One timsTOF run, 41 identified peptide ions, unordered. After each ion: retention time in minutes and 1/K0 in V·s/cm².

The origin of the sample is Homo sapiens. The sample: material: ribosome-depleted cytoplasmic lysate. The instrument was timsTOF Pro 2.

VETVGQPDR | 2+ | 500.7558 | 15.6 min | 0.802
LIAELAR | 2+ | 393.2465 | 40.7 min | 0.760
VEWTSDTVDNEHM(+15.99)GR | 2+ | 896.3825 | 32.3 min | 1.078
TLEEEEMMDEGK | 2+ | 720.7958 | 41.5 min | 0.956
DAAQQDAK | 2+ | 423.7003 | 2.4 min | 0.754
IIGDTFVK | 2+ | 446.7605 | 51.7 min | 0.790
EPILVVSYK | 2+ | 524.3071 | 63.5 min | 0.850
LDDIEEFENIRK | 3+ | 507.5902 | 59.7 min | 0.801
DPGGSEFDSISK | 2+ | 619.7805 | 41.7 min | 0.872
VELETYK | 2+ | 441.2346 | 30.6 min | 0.769
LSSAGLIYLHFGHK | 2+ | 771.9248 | 66.1 min | 1.091
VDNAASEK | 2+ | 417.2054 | 6.9 min | 0.728
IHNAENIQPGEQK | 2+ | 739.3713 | 15.1 min | 0.967
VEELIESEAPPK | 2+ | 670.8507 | 47.2 min | 0.948
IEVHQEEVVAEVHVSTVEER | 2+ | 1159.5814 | 56.3 min | 1.220
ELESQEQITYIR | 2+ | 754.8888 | 53.9 min | 1.001
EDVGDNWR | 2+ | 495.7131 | 28.0 min | 0.809
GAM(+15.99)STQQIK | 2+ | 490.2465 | 9.8 min | 0.798
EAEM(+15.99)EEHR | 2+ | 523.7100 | 3.9 min | 0.808
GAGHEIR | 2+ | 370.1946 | 8.4 min | 0.724
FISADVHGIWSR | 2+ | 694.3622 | 66.2 min | 1.001
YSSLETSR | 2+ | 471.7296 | 16.5 min | 0.793
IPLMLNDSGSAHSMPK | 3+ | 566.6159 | 57.2 min | 0.855
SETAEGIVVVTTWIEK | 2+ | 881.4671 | 98.6 min | 1.188
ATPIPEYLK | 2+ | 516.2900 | 57.6 min | 0.823
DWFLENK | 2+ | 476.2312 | 67.0 min | 0.808
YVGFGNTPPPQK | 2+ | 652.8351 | 40.9 min | 0.933
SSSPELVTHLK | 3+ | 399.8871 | 35.5 min | 0.732
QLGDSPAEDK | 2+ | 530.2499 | 15.3 min | 0.835
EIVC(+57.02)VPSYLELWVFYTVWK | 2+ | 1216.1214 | 106.2 min | 1.294
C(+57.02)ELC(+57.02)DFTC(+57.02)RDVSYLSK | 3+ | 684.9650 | 63.8 min | 0.886
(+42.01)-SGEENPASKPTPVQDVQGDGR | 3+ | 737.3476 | 39.0 min | 0.923
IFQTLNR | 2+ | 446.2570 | 36.2 min | 0.809
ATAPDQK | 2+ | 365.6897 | 8.8 min | 0.694
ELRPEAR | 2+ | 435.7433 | 10.6 min | 0.796
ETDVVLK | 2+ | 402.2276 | 27.3 min | 0.787
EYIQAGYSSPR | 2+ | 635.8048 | 35.1 min | 0.921
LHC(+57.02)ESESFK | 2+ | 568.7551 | 14.2 min | 0.882
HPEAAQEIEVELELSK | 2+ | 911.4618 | 69.1 min | 1.119
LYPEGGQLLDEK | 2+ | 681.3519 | 57.6 min | 0.995
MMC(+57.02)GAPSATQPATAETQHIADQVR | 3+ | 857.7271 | 55.4 min | 1.038